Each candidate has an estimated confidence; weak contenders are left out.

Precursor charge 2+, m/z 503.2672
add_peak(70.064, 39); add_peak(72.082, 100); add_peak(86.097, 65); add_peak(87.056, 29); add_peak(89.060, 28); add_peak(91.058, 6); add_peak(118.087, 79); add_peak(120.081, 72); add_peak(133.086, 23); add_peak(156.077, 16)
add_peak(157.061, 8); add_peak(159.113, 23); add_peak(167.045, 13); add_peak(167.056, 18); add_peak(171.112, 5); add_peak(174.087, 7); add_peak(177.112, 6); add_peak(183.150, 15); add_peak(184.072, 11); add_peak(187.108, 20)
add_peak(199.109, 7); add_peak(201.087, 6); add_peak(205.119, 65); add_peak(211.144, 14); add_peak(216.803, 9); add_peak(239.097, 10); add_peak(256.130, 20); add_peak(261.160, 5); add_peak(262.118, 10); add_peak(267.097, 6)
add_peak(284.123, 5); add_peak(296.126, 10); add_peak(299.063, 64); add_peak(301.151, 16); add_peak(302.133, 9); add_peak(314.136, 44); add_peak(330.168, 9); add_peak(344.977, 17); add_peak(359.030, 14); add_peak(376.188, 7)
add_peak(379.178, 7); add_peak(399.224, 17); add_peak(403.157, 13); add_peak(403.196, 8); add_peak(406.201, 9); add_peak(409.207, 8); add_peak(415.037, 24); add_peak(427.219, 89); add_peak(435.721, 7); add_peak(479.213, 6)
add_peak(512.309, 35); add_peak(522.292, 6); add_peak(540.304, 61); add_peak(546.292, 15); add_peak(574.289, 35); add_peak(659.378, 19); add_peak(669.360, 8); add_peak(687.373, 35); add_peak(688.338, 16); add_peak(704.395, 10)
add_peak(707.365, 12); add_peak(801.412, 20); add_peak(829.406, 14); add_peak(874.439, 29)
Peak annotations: 70.064 = imm(P), 72.082 = imm(V), 86.097 = imm(L/I), 87.056 = imm(N), 118.087 = y1, 120.081 = imm(F), 171.112 = PT-CO internal, 183.150 = a2, 187.108 = y2-H2O, 199.109 = PT internal, 205.119 = y2, 211.144 = b2, 261.160 = LF internal, 262.118 = FN internal, 296.126 = PTD-H2O internal, 301.151 = y3-H2O, 302.133 = y3-NH3, 314.136 = PTD internal, 330.168 = TDL internal, 376.188 = DLF internal, 399.224 = a4, 409.207 = b4-H2O, 427.219 = b4, 512.309 = a5, 522.292 = b5-H2O, 540.304 = b5, 574.289 = PTDLF internal, 659.378 = a6, 669.360 = b6-H2O, 687.373 = b6, 801.412 = b7, 874.439 = y8-H2O
Match: LPTDLFNSV
Estimated confidence: confident
Also possible: n/a
Modified residues: none
Precursor mass error: +2.0 ppm
Share of listed intensity explained: 69%
Bonds covered: 6 of 8
Precursor neutral mass: 1004.520 Da

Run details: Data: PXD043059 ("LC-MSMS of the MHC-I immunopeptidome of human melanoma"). The origin of the sample is Homo sapiens. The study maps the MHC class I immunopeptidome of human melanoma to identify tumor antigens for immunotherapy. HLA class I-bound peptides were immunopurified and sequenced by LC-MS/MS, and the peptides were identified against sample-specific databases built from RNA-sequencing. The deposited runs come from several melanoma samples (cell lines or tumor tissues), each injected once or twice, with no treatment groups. The sample: extract: MHC class I immunoprecipitated peptides. Protease digestion: not performed. The instrument was orbitrap.